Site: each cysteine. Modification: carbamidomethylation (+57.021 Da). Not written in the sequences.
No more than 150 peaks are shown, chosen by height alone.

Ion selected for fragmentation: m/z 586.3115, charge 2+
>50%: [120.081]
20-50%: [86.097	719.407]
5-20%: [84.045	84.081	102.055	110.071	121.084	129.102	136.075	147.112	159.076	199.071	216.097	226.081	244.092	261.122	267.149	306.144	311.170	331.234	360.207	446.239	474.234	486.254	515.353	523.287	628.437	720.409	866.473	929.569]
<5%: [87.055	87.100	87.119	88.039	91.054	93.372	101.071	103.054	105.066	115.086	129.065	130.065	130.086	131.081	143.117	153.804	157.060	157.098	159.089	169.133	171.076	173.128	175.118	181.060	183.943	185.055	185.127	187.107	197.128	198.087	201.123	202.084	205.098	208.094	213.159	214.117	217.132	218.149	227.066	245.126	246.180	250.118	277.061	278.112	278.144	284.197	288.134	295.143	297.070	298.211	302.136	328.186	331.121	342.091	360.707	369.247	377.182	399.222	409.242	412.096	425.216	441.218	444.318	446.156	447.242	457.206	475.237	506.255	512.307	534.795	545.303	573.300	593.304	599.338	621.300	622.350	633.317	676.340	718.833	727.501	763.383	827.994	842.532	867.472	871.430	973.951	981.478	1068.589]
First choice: TGFFPVNYVK
Estimated probability: 99%
PTMs: none
Molecular formula: C58H82N12O14
Precursor mass error: +0.9 ppm
Backbone bonds with an ion: 8 of 9
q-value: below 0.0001
Interpreted peaks: 84.081 Imm-K-NH3, 87.055 Imm-N, 120.081 Imm-F, 121.084 Imm-F M+1, 129.102 y1-H2O, 130.086 y1-NH3, 131.081 a2, 136.075 Imm-Y, 147.112 y1, 159.076 b2, 169.133 internal PV-CO, 197.128 internal PV, 205.098 internal GF, 214.117 internal VN, 217.132 internal FP-CO, 245.126 internal FP, 246.180 y2, 250.118 internal NY-CO, 267.149 internal FF-CO, 278.112 internal NY, 288.134 b3-H2O, 295.143 internal FF, 306.144 b3, 311.170 internal PVN, 360.207 y6^2+, 360.707 y6^2+ M+1, 377.182 internal VNY, 409.242 y3, 474.234 internal PVNY, 475.237 internal PVNY M+1, 506.255 y4-NH3, 523.287 y4, 573.300 internal PVNYV, 622.350 y5, 719.407 y6, 720.409 y6 M+1, 763.383 b7, 866.473 y7, 867.472 y7 M+1
Likely also present: NESDVIAIIAK/2 at m/z 586.83, with 218.149 y2, 244.092 b2, 331.234 y3, 444.318 y4, 515.353 y5, 628.437 y6, 727.501 y7, 842.532 y8, 929.569 y9

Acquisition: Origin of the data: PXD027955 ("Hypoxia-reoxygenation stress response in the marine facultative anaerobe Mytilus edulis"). Biological source: Mytilus edulis. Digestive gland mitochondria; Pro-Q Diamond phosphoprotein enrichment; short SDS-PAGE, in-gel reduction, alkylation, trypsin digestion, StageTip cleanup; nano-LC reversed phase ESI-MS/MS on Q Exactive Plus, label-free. The protein sample was treated with trypsin for digestion.